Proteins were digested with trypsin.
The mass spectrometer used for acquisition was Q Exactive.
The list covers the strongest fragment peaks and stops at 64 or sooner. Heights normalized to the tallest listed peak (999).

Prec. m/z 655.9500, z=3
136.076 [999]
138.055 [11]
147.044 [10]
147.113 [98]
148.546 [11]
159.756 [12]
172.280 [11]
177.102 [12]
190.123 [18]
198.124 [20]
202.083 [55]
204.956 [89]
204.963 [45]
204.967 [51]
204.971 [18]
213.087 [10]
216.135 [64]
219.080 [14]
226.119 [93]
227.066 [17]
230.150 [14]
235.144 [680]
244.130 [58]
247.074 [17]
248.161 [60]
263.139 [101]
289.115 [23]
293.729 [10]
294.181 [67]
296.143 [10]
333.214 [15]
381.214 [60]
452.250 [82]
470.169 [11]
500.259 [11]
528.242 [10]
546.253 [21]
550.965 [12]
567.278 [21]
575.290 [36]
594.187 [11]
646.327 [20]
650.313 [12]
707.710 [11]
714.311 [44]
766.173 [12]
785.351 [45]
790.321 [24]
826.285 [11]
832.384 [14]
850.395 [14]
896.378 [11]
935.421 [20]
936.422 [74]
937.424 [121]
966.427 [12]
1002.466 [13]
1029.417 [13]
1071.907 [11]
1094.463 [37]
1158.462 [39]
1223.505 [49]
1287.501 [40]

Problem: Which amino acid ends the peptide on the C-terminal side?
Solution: Lysine, i.e. K.

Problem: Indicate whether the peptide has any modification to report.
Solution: Yes. Modification list: deamidation on N9 and oxidation on M12.

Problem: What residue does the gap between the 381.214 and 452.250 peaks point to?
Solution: The gap amounts to 71.036; the matching residue is alanine (A) at residue mass 71.037.

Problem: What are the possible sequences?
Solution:
1) YVSNSKEEN(deam)EAM(ox)DASFK - confident, 98%

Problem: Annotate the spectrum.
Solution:
imm(Y): 136.076
y1: 147.113
int SK-18: 198.124
int SN: 202.083
int SK: 216.135
int AM(ox): 219.080
a2: 235.144
b2: 263.139
int SNS: 289.115
y2: 294.181
y3: 381.214
y4: 452.250
y5: 567.278
y6-64: 650.313
y6: 714.311
y7: 785.351
y8-64: 850.395
y8-18: 896.378
b8: 937.424
y9: 1029.417
y10-64: 1094.463
y10: 1158.462
y11-64: 1223.505
y11: 1287.501

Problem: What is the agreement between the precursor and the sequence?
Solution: Theoretical m/z = 655.9509, thus error = -1.4 ppm.

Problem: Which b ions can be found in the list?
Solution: b2 and b8.

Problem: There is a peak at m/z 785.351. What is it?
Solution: The m/z 785.351 peak is y7, meaning the last 7 residues (AMDASFK), charge 1+.